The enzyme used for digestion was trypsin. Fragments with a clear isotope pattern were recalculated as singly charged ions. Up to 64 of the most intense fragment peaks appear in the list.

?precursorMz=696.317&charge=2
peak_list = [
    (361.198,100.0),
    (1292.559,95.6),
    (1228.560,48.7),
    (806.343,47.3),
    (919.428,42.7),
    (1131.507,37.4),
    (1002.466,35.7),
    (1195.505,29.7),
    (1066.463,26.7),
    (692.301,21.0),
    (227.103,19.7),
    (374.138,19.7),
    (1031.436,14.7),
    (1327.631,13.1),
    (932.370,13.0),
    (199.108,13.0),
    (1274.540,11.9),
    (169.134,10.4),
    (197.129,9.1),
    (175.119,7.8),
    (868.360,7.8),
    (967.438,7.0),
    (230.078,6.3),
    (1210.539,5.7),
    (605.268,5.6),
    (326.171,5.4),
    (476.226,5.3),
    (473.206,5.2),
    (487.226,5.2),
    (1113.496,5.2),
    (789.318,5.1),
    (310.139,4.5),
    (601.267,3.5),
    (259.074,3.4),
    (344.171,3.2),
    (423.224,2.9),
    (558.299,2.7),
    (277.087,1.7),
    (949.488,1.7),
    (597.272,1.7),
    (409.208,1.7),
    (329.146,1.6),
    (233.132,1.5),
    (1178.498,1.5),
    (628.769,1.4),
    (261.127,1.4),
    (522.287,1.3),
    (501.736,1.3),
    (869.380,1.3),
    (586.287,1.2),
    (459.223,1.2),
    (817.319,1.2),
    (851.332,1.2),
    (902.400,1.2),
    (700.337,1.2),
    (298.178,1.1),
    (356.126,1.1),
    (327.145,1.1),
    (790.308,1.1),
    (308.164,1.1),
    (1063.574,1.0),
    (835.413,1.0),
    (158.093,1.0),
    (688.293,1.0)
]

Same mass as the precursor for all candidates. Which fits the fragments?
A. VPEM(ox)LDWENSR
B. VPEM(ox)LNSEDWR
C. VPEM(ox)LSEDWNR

B, that is, VPEM(ox)LNSEDWR. Matched b and y ion counts: 10 for A, 16 for B and 10 for C.

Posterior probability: 99%
Fragment assignments: 175.12 [y1 +R], 361.20 [y2 +W], 476.23 [y3 +D], 605.27 [y4 +E], 692.30 [y5 +S], 806.34 [y6 +N], 919.43 [y7 +L], 1066.46 [y8 +M(ox)], 1195.51 [y9 +E], 1292.56 [y10 +P], 197.13 [b2 +VP], 326.17 [b3 +E], 473.21 [b4 +M(ox)], 586.29 [b5 +L], 700.34 [b6 +N], 1031.44 [b9 +SED], 158.09 [y1-NH3], 344.17 [y2-NH3], 789.32 [y6-NH3], 902.40 [y7-NH3], 1002.47 [y8-CH4SO], 1131.51 [y9-CH4SO], 1228.56 [y10-CH4SO], 1274.54 [y10-H2O], 308.16 [b3-H2O], 409.21 [b4-CH4SO], 967.44 [b9-CH4SO], 169.13 [a2], 298.18 [a3], 558.30 [a5], 199.11 [internal PE-CO], 227.10 [internal PE], 233.13 [internal M(ox)L-CO], 259.07 [internal EM(ox)-H2O], 261.13 [internal M(ox)L], 277.09 [internal EM(ox)], 356.13 [internal PEM(ox)-H2O], 374.14 [internal PEM(ox)], 487.23 [internal PEM(ox)L], 601.27 [internal PEM(ox)LN], 688.29 [internal PEM(ox)LNS]